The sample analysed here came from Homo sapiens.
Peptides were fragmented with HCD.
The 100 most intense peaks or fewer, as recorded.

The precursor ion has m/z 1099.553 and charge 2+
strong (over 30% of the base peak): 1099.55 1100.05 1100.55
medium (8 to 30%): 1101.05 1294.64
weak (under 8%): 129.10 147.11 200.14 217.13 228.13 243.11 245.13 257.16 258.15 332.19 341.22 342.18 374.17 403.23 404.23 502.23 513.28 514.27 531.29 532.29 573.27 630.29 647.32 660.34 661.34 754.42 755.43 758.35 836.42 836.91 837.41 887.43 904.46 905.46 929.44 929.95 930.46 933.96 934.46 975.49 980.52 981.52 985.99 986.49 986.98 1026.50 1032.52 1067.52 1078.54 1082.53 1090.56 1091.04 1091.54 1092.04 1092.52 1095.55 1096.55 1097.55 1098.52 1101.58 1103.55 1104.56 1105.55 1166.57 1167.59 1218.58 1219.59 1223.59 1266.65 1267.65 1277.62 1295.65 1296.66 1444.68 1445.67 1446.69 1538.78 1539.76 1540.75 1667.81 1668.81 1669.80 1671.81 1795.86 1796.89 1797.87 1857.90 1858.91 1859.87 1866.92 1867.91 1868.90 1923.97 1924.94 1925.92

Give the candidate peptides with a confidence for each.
{"NILGEARPEDAGAPFEQAGQK": "99%"}

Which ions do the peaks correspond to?
1100.05 p^2+ isotope, 1099.55 p^2+, 1100.55 p^2+ 2nd isotope, 1101.05 p^2+ 3rd isotope, 1294.64 b13, 1095.55 b10, 1091.04 p-17^2+, 904.46 y8, 1091.54 p-17^2+ isotope, 1103.55 y11, 1295.65 b13 isotope, 403.23 y4, 1096.55 b10 isotope, 1092.04 p-17^2+ 2nd isotope, 332.19 y3, 754.42 b7, 1104.56 y11 isotope, 905.46 y8 isotope, 200.14 a2, 531.29 y5, 1668.81 b16 isotope, 1667.81 b16, 1444.68 y14, 1867.91 b18 isotope, 1795.86 b17, 514.27 y5-17, 986.49 y19^2+ isotope, 660.34 y6, 836.91 y16^2+ isotope, 1296.66 b13 2nd isotope, 228.13 b2, 836.42 y16^2+, 1266.65 a13, 1445.67 y14 isotope, 1538.78 b15, 1866.92 b18, 980.52 b9, 1097.55 b10 2nd isotope, 985.99 y19^2+, 258.15 y2-17, 1090.56 p-18^2+, 1223.59 b12, 929.44 y18^2+, 1166.57 b11, 341.22 b3, 374.17 int PFE, 147.11 y1, 502.23 int PFEQ, 837.41 y16^2+ 2nd isotope, 129.10 y1-18, 1267.65 a13 isotope, 1868.90 b18 2nd isotope, 755.43 b7 isotope, 1669.80 b16 2nd isotope, 1218.58 y12, 1857.90 y18, 532.29 y5 isotope, 404.23 y4 isotope, 1105.55 y11 2nd isotope, 245.13 int PF, 1032.52 y10, 981.52 b9 isotope, 934.46 b18^2+ isotope, 257.16 y2-18, 933.96 b18^2+, 573.27 int PFEQA, 217.13 int PF-28, 975.49 y9, 1026.50 b20^2+, 1858.91 y18 isotope, 661.34 y6 isotope, 1277.62 b13-17, 887.43 y8-17, 1219.59 y12 isotope, 1671.81 y16, 1078.54 b10-17, 630.29 int PFEQAG